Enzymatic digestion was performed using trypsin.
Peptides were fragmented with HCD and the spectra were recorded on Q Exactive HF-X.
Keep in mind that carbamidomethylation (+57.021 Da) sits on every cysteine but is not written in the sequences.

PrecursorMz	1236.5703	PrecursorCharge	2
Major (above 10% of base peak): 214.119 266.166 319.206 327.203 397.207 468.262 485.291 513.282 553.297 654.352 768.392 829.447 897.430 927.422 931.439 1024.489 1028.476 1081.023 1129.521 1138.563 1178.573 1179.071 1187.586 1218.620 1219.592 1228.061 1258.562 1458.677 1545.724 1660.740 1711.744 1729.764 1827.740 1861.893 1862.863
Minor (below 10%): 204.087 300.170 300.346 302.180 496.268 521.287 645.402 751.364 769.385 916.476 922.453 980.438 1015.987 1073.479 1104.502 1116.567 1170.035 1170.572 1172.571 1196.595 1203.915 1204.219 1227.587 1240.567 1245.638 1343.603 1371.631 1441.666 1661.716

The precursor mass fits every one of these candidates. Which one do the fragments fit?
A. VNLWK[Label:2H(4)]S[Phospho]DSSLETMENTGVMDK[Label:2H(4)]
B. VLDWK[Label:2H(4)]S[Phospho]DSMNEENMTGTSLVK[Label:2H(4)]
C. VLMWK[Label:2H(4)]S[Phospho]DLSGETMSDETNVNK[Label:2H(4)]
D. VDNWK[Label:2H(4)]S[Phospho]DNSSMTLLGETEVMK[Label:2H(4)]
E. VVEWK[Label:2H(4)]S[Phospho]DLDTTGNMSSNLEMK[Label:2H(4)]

A (VNLWK[Label:2H(4)]S[Phospho]DSSLETMENTGVMDK[Label:2H(4)]).

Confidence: very strong, 98%
Explained peaks: y2 (266.17), y3 (397.21), y4 (496.27), y5 (553.30), y6 (654.35), y7 (768.39), y8 (897.43), y9 (1028.48), y10 (1129.52), y11 (1258.56), y12 (1371.63), y13 (1458.68), y14 (1545.72), y15 (1660.74), y16 (1827.74), y17^2 (980.44), y18^2 (1073.48), b2 (214.12), b3 (327.20), b4 (513.28), b5 (645.40), b7 (927.42), b11 (1343.60), y7-17 (751.36), y11-18 (1240.57), y13-17 (1441.67), y16-98 (1729.76), y17-98 (1861.89), y17-98^2 (931.44), y18-98^2 (1024.49), y19-98^2 (1081.02), b7-98 (829.45), b8-98 (916.48), b11-98 (1245.64), a4 (485.29), parent-98^2 (1187.59), parent-17^2 (1228.06), internal LW (300.17), internal WK[Label:2H(4)] (319.21)